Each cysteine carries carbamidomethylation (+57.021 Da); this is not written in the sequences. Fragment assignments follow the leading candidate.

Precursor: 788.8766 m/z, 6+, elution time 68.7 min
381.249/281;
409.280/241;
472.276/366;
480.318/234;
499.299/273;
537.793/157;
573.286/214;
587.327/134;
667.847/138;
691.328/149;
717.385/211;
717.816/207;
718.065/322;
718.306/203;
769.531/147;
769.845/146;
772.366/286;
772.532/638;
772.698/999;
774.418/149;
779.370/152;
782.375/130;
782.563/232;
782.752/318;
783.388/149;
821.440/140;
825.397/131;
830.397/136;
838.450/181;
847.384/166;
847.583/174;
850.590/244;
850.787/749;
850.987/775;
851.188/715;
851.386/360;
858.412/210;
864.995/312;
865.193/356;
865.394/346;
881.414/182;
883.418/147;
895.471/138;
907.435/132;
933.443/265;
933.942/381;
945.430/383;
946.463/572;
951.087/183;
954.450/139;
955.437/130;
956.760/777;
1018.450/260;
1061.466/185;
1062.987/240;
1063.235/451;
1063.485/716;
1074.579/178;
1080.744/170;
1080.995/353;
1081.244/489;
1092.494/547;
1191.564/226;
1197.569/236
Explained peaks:
573.286: y4
1092.494: y7 +M(ox)WW
955.437: y14^2+
956.760: y22^3+
1018.450: y24^3+ +NA
1061.466: y25^3+ +E
772.366: y38^6+
409.280: b4
480.318: b5 +A
821.440: b8 +PED
717.385: b13^2+
838.450: b15^2+ +IE
895.471: b16^2+ +N
772.532: y38^6+ 13C
772.698: y38^6+ 13C2
Rank 1: VPLVAPEDLRDDIIENAPTTHTEEYSGEEKTWM(ox)WWHNFR
Confidence in the match: 85%
Modified residues: oxidation on M33
Matched intensity: 27%
Cleavages seen: 12 of 38
From protein: Protein arginine N-methyltransferase 5 (PRMT5, O14744)
Residues: 155-193
Order not shown by the fragments: P2-V4, P6-D8, L9-I13, P18-Y25, S26-W32, M33-W35, H36-R39

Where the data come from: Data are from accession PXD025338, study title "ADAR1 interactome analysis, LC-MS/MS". Species sampled: Homo sapiens. Sample conditions: strain: HEK-293T; material: cells. Peptides were generated by digestion with trypsin. The mass spectrometer used was Q Exactive, with HCD as the fragmentation method.